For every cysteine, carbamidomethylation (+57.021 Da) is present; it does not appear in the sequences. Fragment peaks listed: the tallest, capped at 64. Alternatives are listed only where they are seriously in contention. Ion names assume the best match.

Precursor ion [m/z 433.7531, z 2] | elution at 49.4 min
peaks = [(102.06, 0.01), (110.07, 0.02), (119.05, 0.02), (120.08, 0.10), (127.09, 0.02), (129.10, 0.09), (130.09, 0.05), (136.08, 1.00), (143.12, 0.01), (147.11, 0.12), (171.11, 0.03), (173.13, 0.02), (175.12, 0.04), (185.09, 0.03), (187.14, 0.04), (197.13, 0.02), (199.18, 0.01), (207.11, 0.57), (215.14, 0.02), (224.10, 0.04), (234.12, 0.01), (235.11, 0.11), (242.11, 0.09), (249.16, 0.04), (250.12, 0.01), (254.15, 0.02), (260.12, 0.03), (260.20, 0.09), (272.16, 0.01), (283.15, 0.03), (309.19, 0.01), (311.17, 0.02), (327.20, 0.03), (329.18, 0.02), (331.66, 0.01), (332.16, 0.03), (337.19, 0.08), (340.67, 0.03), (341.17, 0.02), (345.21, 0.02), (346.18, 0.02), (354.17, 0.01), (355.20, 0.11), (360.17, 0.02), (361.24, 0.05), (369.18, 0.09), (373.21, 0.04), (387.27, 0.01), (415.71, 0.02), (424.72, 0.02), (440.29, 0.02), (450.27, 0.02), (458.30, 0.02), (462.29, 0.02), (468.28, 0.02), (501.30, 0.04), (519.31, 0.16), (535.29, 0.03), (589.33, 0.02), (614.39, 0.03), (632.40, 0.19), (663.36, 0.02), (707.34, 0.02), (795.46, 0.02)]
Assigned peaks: 147.11 -> y1 +K, 260.20 -> y2 +I, 361.24 -> y3 +T, 462.29 -> y4 +T, 519.31 -> y5 +G, 632.40 -> y6 +L, 795.46 -> y7 +Y, 235.11 -> b2 +AY, 129.10 -> y1-H2O, 130.09 -> y1-NH3, 501.30 -> y5-H2O, 614.39 -> y6-H2O, 207.11 -> a2, 143.12 -> int LG-CO, 171.11 -> int LG, 187.14 -> int TI-CO, 197.13 -> int TI-H2O, 215.14 -> int TI, 242.11 -> int GTT-H2O, 254.15 -> int LGT-H2O, 260.12 -> int GTT, 272.16 -> int LGT, 373.21 -> int LGTT, 136.08 -> Imm-Y
Peptide call: AYLGTTIK
Estimated confidence: 0.99
Modifications: none | Chemical formula: C40H67N9O12 | Theoretical neutral mass: 865.4909 Da | Error: +0.8 ppm | Share of listed intensity explained: 71% | Protein's organism: Arabidopsis thaliana | Observed mass: 865.492 Da | Peptide ends: one end was not made by the enzyme | Order taken from the database: none

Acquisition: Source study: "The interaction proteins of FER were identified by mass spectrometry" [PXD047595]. Sample origin: Arabidopsis thaliana. Sample conditions: genotype: FER-GFP transgenic; treatment: FER-GFP pull-down. Proteins were digested with trypsin. Setup: Q Exactive Plus, HCD.